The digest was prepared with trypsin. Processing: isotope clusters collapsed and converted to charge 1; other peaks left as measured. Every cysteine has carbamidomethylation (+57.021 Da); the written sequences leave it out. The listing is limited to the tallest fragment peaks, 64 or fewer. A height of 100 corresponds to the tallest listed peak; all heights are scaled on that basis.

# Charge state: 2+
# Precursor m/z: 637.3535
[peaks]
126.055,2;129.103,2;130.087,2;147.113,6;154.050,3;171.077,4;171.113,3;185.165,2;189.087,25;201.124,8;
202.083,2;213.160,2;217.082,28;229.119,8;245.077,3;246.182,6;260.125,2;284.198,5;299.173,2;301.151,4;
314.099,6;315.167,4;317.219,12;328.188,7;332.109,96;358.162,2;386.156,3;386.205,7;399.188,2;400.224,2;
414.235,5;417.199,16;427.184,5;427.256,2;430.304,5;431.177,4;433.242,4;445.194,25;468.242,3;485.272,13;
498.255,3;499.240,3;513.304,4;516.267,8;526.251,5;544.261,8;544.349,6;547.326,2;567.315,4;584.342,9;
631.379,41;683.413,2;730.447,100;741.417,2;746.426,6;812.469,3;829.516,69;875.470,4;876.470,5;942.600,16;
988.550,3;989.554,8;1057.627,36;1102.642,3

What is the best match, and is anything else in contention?
SEDLVVSNIAVK [99%]

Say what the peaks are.
129.10: y1-H2O
130.09: y1-NH3
147.11: y1
171.11: internal-AV
185.17: internal-LV-CO
189.09: a2
201.12: internal-DL-CO
202.08: internal-SN
213.16: internal-LV
217.08: b2
229.12: internal-DL
245.08: internal-ED
246.18: y2
284.20: internal-IAV
299.17: internal-NIA
301.15: internal-VSN
314.10: b3-H2O
315.17: internal-SNI
317.22: y3
328.19: internal-DLV
332.11: b3
358.16: internal-EDL
386.21: internal-SNIA
414.24: internal-VSNI
417.20: a4
427.18: b4-H2O
427.26: internal-DLVV
430.30: y4
445.19: b4
516.27: a5
526.25: b5-H2O
544.26: b5
544.35: y5
631.38: y6
730.45: y7
829.52: y8
942.60: y9
1057.63: y10

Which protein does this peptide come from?
Proteasome inhibitor PI31 subunit (LOC113501817, A0A7E5WDX2, Trichoplusia ni), residues 99 to 110.

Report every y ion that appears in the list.
y1, y2, y3, y4, y5, y6, y7, y8, y9 and y10.

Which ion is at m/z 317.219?
That's y3 at m/z 317.219, in other words the last 3 residues (AVK), charge 1+.

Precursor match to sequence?
A theoretical m/z of 637.3535 puts the error at -0.1 ppm.